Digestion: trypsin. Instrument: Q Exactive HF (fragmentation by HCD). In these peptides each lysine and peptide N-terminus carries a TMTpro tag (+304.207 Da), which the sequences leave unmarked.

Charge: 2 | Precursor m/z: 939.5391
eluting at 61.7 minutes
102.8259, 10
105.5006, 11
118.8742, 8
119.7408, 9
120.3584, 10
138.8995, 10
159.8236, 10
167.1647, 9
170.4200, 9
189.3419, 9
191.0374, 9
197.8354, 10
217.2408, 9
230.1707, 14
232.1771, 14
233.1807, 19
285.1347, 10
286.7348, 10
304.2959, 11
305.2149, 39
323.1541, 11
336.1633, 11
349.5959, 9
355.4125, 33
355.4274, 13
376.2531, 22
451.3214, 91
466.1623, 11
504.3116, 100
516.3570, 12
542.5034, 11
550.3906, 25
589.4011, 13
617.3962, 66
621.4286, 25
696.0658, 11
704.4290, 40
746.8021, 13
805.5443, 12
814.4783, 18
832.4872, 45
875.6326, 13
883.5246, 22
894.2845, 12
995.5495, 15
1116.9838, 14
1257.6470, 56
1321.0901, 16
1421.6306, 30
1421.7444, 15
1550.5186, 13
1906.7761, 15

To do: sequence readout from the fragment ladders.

Neutral mass 1877.064 Da (precursor m/z 939.5391, 2+).

Series: y; read from: C-terminus; start: water plus a proton (19.018):
y1 451.3214: +432.3036 = K(+304.21)
y2 550.3906: +99.0692 = V
y3 621.4286: +71.0380 = A
y5 883.5246: +262.0960 = perhaps D + F, or M + M (order unknown)
MH+ exceeds the last y ion by 994.55, corresponding to a gap, left open

b series, reading in from the N-terminus, initial value a proton (1.007):
b1 376.2531: +375.2458 = A with the terminal +304.21
b2 504.3116: +128.0585 = Q
b3 617.3962: +113.0846 = L/I
b4 704.4290: +87.0328 = S
b5 832.4872: +128.0582 = Q
b6 995.5495: +163.0623 = Y
b8 1257.6470: +262.0975 = perhaps D + F, or M + M (order unknown)
Last b ion to whole peptide (MH+, less water): 602.41 = a gap, left open

The steps fix AQLSQY[262.0975 Da]AVK, where a mass stands for residues that they leave open. Any L could be I.

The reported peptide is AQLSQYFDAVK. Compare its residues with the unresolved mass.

- FD: calculated 262.095, observed 262.0975
Total: 1877.054 Da calculated, 1877.064 Da from the precursor.

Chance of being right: 0.99
Assignments: 305.2149 = intact tag, 376.2531 = b1, 451.3214 = y1, 504.3116 = b2, 550.3906 = y2, 589.4011 = a3, 617.3962 = b3, 621.4286 = y3, 704.4290 = b4, 814.4783 = b5-H2O, 832.4872 = b5, 883.5246 = y5, 995.5495 = b6, 1257.6470 = b8